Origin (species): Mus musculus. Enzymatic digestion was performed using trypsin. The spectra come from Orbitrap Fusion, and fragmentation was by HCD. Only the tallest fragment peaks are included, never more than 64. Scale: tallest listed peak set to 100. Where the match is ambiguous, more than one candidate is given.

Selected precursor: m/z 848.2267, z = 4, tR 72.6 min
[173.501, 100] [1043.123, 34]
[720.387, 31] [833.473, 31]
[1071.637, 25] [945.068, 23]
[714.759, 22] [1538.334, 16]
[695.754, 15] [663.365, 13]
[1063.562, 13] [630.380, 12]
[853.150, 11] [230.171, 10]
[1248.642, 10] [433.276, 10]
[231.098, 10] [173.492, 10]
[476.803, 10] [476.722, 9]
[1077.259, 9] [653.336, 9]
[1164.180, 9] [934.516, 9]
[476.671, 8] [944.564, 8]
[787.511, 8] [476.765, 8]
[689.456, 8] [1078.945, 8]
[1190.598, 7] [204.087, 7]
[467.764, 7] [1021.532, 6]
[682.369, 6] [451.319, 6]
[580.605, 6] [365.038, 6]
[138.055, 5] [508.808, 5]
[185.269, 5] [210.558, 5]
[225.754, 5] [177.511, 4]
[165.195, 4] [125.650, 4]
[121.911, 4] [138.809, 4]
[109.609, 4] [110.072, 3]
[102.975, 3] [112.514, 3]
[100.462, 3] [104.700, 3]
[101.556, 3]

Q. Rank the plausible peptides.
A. [TMTpro]-QETGITEGQGPVGEEEEK[TMTpro]K[TMTpro]K[TMTpro]
Reliability: secure, 99%

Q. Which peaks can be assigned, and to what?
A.
ion	m/z
y_1	451.32
y_5 2+	787.51
y_8 2+	945.07
y_8 3+	630.38
y_10 2+	1043.12
y_10 3+	695.75
y_11 2+	1071.64
y_11 3+	714.76
y_13 2+	1164.18
y_15 3+	853.15
b_1	433.28
b_3	663.37
b_4	720.39
b_5	833.47
b_6	934.52
b_7	1063.56
b_9	1248.64
ET internal	231.10

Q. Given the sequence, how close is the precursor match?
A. theoretical_mz=848.2281; error=-1.6 ppm.

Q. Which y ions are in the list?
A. y1, y5, y8, y10, y11, y13 and y15.